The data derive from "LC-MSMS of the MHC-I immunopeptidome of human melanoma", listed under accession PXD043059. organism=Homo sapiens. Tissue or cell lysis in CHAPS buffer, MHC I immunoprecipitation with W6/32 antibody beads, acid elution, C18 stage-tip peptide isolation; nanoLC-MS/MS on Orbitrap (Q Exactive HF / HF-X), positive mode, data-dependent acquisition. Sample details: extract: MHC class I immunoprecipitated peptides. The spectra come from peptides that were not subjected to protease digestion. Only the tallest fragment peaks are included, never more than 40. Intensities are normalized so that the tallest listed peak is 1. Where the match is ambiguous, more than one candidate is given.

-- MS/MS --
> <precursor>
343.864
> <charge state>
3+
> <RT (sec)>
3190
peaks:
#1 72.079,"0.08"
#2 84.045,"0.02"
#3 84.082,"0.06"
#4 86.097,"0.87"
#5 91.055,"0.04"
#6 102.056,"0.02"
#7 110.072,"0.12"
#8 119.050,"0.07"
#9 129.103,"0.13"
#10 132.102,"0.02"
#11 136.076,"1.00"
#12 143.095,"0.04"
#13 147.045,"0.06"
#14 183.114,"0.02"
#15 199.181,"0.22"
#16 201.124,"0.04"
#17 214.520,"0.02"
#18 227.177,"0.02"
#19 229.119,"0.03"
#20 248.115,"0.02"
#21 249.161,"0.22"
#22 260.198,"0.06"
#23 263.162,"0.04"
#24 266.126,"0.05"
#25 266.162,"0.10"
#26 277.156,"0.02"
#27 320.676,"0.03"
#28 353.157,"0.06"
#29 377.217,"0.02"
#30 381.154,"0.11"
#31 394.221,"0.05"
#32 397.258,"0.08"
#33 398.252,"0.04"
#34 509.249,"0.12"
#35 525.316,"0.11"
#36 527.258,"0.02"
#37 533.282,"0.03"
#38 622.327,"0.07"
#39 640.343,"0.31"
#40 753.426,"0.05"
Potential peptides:
* YLIDGAHKI: very high
Calculated monoisotopic mass: 1028.5655 Da; Bonds covered: 6 of 8
Fragment matches: 84.082 imm(K-NH3) | 86.097 imm(L/I) | 110.072 imm(H) | 132.102 y1 | 136.076 imm(Y) | 199.181 internal LI-CO | 201.124 internal ID-CO | 227.177 internal LI | 229.119 internal ID | 249.161 a2 | 260.198 y2 | 263.162 y5++ | 266.126 internal GAH | 266.162 internal HK | 277.156 b2 | 320.676 y6++ | 377.217 y7++ | 381.154 internal DGAH | 394.221 internal GAHK | 397.258 y3 | 525.316 y5 | 622.327 y6-H2O | 640.343 y6 | 753.426 y7